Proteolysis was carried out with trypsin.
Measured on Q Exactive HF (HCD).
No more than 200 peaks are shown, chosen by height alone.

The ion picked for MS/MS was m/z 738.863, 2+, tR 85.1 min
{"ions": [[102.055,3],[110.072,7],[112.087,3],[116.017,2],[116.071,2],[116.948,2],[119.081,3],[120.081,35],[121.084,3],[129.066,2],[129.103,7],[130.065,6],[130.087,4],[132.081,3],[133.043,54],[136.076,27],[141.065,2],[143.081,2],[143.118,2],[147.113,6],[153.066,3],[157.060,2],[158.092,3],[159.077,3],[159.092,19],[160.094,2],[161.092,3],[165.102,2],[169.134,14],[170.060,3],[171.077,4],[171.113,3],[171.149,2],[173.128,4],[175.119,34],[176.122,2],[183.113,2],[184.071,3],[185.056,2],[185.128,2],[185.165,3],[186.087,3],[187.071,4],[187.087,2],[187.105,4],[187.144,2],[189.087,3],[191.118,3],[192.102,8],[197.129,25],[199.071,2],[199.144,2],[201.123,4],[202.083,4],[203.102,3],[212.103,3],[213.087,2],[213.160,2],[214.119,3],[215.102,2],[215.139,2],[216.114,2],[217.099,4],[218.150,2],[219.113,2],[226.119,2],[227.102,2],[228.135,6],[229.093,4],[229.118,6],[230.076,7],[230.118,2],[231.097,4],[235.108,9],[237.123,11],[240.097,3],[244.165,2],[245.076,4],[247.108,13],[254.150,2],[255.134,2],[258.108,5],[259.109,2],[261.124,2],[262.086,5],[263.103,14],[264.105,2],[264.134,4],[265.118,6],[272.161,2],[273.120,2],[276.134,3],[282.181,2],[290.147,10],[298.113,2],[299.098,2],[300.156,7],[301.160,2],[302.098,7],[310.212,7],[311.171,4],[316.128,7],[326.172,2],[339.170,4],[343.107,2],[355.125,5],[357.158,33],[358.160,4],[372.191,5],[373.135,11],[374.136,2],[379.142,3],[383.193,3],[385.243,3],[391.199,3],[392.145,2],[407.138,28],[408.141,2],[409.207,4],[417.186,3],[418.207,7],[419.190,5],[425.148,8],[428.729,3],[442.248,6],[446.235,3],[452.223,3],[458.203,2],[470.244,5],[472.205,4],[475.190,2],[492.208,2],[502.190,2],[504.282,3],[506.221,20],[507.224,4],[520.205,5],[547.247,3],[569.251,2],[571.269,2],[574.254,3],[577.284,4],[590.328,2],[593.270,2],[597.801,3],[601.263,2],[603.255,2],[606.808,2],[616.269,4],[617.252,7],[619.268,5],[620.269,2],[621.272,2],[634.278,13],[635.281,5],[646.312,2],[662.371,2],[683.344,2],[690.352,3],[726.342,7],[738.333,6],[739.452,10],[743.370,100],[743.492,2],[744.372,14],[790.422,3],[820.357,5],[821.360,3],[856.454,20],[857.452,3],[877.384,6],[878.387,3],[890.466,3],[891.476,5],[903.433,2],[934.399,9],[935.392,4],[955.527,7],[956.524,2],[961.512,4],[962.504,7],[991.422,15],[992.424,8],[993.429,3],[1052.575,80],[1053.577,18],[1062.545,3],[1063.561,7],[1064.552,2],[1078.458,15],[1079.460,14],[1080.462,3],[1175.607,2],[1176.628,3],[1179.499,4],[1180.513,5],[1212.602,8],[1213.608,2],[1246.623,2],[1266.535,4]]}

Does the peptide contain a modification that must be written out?
Yes - carbamidomethylation on C3.

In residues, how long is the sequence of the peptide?
It contains 12 residues.

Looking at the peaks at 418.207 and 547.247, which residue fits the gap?
Difference 129.040, in line with glutamate (E) (residue mass 129.043).

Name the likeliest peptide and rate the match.
YTC[+57.0215]PVIPVENER
Conf.: high

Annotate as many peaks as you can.
102.055 (immonium E), 112.087 (immonium R-NH3), 133.043 (immonium C(cam)), 136.076 (immonium Y), 158.092 (y1-NH3), 175.119 (y1), 176.122 (y1 13C), 237.123 (a2), 247.108 (b2-H2O), 265.118 (b2), 310.212 (int PVI), 326.172 (int PVE), 355.125 (int ENE-H2O), 357.158 (int C[+57.0215]PV), 358.160 (int C[+57.0215]PV 13C), 372.191 (y6^2+), 373.135 (int ENE), 374.136 (int ENE 13C), 407.138 (b3-H2O), 408.141 (b3-H2O 13C), 418.207 (y3), 425.148 (b3), 428.729 (y7^2+), 470.244 (int C[+57.0215]PVI), 472.205 (int VENE), 547.247 (y4), 597.801 (y10-H2O^2+), 603.255 (b5-H2O), 606.808 (y10^2+), 646.312 (y5), 726.342 (y6-NH3), 743.370 (y6), 744.372 (y6 13C), 856.454 (y7), 857.452 (y7 13C), 955.527 (y8), 956.524 (y8 13C), 1052.575 (y9), 1053.577 (y9 13C), 1212.602 (y10), 1213.608 (y10 13C)
Probably mixed in: FDEGAVVNNSTSGGGWQSEDR [z=3] - 263.103 (b2), 290.147 (y2), 392.145 (b3), 419.190 (y3), 506.221 (y4), 520.205 (b5), 634.278 (y5), 820.357 (y6), 877.384 (y7), 934.399 (y8), 991.422 (y9), 1078.458 (y10), 1179.499 (y11), 1266.535 (y12)